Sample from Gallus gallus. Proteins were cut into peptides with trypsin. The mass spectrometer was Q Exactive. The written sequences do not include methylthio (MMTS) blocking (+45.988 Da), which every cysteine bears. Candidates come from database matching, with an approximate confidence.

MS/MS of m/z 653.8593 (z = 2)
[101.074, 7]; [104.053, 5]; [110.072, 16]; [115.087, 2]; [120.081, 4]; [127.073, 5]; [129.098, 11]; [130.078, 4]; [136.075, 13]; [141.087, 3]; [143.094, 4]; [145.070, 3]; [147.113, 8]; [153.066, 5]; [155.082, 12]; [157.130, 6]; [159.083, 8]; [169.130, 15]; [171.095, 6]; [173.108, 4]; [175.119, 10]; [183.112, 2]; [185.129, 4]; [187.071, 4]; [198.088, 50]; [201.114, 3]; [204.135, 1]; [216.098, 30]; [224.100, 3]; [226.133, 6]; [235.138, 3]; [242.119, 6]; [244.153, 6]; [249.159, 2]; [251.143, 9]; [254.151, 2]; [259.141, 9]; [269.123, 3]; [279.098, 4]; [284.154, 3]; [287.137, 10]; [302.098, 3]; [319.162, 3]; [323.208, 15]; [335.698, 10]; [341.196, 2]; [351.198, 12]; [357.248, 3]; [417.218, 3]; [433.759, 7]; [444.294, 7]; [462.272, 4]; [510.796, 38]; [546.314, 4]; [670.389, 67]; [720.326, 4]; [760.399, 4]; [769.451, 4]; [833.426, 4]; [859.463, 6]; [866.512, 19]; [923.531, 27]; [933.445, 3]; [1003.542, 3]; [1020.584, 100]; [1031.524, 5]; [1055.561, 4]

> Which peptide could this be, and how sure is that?
1. GSAAPGPVPEGVIR (high, 99%)

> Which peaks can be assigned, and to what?
175.119 → y1
444.294 → y4
670.389 → y6
769.451 → y7
866.512 → y8
433.759 → y8^2
923.531 → y9
462.272 → y9^2
1020.584 → y10
510.796 → y10^2
546.314 → y11^2
216.098 → b3
287.137 → b4
198.088 → b3-H2O
269.123 → b4-H2O
259.141 → a4
155.082 → int(PG)
187.071 → int(EG)
254.151 → int(GPV)

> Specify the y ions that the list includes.
y1, y4, y6, y7, y8, y9, y10 and y11.

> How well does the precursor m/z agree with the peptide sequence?
That is an error of 0.0 ppm, since the calculated m/z is 653.8593.

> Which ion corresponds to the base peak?
m/z 1020.584: y10, the last 10 residues (PGPVPEGVIR), charge 1+.